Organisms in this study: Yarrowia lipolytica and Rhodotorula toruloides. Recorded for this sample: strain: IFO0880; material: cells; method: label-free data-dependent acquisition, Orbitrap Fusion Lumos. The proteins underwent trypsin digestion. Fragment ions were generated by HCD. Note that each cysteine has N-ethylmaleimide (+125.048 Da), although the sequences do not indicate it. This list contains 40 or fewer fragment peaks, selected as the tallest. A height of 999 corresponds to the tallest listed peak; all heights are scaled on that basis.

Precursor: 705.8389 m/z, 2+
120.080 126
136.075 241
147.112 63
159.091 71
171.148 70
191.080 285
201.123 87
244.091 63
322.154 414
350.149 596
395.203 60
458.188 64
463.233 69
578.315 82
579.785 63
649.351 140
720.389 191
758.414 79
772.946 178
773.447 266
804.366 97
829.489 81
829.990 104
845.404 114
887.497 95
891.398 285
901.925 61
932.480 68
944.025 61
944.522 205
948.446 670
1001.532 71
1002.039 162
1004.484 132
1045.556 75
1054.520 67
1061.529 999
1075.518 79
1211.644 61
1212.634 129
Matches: {"YWLCAATSSGVK": 0.99}
Modifications: only the fixed ones
Matched intensity: 52%
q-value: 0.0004
Observed mass: 1409.663 Da
Labelled peaks: y10 1061.529; y9 948.446; b2 350.149; a2 322.154; imm. Y 136.075; y8 720.389; y7 649.351; y6 578.315; imm. W 159.091; b3 463.233; y1 147.112